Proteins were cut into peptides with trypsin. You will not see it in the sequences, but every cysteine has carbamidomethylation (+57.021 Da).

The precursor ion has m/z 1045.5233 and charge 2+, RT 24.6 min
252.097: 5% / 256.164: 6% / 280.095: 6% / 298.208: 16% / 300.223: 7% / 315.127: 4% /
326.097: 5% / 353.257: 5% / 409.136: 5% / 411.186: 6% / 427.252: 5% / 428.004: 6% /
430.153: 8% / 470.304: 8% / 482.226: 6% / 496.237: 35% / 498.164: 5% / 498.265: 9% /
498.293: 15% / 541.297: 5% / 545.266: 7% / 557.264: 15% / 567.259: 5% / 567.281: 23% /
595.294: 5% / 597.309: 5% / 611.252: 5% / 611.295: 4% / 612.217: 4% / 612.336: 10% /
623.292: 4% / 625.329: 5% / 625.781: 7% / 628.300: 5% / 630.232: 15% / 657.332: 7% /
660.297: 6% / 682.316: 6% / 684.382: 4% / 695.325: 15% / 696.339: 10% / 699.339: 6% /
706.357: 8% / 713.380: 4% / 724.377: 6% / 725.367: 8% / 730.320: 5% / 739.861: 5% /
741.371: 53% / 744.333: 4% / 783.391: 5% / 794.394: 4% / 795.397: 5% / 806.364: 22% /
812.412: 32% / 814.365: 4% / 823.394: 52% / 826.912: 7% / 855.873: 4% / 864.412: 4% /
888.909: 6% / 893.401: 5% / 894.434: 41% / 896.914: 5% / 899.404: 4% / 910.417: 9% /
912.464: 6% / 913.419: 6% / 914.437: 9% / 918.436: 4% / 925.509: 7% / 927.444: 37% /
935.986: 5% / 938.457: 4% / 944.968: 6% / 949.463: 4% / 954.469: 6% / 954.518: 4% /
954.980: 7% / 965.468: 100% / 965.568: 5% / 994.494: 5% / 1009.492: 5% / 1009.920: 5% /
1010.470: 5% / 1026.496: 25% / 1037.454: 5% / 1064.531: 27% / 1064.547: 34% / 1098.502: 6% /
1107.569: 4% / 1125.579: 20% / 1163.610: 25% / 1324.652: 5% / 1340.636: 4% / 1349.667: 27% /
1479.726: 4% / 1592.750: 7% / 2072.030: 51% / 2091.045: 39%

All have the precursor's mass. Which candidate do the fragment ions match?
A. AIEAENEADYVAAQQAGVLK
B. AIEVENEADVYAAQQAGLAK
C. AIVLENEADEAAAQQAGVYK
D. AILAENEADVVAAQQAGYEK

Option D, AILAENEADVVAAQQAGYEK.

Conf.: 0.99
Labelled peaks: {"y9": 965.468, "b7": 741.371, "y7": 823.394, "y8": 894.434, "b9": 927.444, "y4": 496.237, "b8": 812.412, "y10": 1064.531, "y13": 1349.667, "b10": 1026.496, "y11": 1163.610, "y5": 567.281, "y7-NH3": 806.364, "b11": 1125.579, "b3": 298.208, "b5": 498.293, "y6": 695.325, "b6": 612.336, "b9-NH3": 910.417, "int NEAD": 430.153, "y15": 1592.750, "y18-NH3^2+": 944.968, "b8-NH3": 795.397, "int ILAE": 427.252, "y14^2+": 739.861, "y17^2+": 896.914, "b10-NH3": 1009.492, "int AEN": 315.127, "b8-H2O": 794.394, "a7": 713.380, "b11-H2O": 1107.569}